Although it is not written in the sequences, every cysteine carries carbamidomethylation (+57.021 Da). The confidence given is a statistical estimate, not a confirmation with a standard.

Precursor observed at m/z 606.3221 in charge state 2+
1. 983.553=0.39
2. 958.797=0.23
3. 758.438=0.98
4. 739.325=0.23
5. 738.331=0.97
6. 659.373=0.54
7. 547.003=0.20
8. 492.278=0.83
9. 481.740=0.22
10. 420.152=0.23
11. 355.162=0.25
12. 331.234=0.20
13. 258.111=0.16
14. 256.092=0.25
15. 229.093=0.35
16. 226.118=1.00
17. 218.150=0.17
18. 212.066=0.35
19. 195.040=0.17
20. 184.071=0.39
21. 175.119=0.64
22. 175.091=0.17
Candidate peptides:
1. NNPQVDAAALAK [high]
Chemical formula: C51H86N16O18
Theoretical neutral mass: 1210.6306 Da
Precursor error: -0.8 ppm
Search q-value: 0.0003
Protein match: Imelysin-like domain-containing protein (PA4372, Q9HW30)
Protein positions: 118-129
Species: Pseudomonas aeruginosa
Precursor neutral mass: 1210.630 Da
Matched peaks: {"226.12": "internal PQ", "758.44": "y8", "492.28": "y10²⁺", "659.37": "y7", "983.55": "y10", "212.07": "b2-NH3", "229.09": "b2", "331.23": "y3", "218.15": "y2", "258.11": "internal DAA"}

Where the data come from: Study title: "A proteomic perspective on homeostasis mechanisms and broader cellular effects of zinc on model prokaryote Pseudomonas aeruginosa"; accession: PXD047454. The sample under study is from Pseudomonas aeruginosa PAO1. The sample: material: cells; medium: M9 minimal medium; time: 16 h (mid-log phase). Protein cleavage by trypsin. MS/MS acquired on Q Exactive.